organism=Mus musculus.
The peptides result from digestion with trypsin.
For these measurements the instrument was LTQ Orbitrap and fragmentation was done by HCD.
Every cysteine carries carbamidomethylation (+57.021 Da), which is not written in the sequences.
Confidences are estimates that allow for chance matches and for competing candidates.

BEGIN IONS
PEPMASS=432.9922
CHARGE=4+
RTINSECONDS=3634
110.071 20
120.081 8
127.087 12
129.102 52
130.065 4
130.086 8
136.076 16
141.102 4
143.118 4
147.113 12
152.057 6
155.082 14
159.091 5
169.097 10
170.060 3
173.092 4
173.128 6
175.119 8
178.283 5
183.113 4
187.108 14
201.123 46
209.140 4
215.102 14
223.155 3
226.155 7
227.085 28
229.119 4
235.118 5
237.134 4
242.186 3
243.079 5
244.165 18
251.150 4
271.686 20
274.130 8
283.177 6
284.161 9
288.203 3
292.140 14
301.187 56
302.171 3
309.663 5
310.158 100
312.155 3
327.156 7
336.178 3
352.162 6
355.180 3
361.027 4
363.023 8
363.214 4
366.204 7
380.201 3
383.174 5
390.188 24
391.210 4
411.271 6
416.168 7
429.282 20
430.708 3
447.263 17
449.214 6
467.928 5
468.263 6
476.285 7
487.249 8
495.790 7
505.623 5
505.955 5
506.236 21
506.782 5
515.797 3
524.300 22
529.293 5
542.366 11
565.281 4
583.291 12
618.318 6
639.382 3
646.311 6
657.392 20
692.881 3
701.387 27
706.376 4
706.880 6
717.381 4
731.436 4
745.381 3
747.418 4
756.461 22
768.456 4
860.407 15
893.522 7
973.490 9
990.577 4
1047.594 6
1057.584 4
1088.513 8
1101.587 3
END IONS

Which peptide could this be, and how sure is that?
1. VDLK[Biotin]GPHVDLKGPK	90%

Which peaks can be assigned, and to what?
- imm. H, 110.071
- y1-H2O, 129.102
- y1-NH3, 130.086
- y1, 147.113
- a2, 187.108
- b2, 215.102
- y2-H2O, 226.155
- y2, 244.165
- y5 2+, 271.686
- y3-H2O, 283.177
- y3-NH3, 284.161
- internal GPH, 292.140
- y3, 301.187
- internal HVD, 352.162
- internal GPHV, 391.210
- y4-H2O, 411.271
- y4, 429.282
- y8 2+, 447.263
- internal PHVD, 449.214
- y11 3+, 467.928
- y11 3+ isotope, 468.263
- b7 2+, 487.249
- y9 2+, 495.790
- y12 3+, 505.623
- y12 3+ isotope, 505.955
- y10 2+, 524.300
- y5, 542.366
- internal DLK[Biotin], 583.291
- y6-H2O, 639.382
- internal K[Biotin]GPH, 646.311
- y6, 657.392
- y11 2+, 701.387
- b11-NH3 2+, 706.376
- b11-NH3 2+ isotope, 706.880
- y7, 756.461
- y8, 893.522
- b7, 973.490
- y9, 990.577
- y10, 1047.594

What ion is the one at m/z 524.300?
The annotation at m/z 524.300 is y10 2+, which stands for the last 10 residues (GPHVDLKGPK), charge 2+.

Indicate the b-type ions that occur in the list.
b2 and b7.

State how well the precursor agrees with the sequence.
m/z calculated: 432.9921. Resulting error: +0.3 ppm.

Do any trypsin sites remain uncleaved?
missed=1; after K11.